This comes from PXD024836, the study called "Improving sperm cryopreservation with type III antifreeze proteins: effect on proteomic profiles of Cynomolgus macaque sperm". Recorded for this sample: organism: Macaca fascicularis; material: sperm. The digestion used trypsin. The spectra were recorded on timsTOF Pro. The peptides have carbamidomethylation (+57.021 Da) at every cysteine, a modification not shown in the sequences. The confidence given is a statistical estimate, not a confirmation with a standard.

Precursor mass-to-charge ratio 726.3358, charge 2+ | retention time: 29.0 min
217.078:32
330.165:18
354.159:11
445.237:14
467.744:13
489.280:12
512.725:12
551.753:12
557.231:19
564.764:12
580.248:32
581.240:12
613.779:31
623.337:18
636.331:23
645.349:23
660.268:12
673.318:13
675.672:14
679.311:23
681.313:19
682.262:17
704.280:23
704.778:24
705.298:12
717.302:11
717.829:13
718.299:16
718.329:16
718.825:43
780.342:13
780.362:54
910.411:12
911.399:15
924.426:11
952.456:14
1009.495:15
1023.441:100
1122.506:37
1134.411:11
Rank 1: SELVNETVSACSR
Match probability: 99%
Calculated monoisotopic mass: 1450.6722 Da | Mass error: -10.4 ppm | Share of listed intensity explained: 39% | Bonds covered: 6 of 12 | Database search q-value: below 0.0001
Marked peaks:
m/z 217.078: b2
m/z 330.165: b3
m/z 580.248: y5
m/z 679.311: y6
m/z 717.829: prec-NH3++
m/z 718.329: prec-NH3++ iso1
m/z 780.362: y7
m/z 1023.441: y9
m/z 1122.506: y10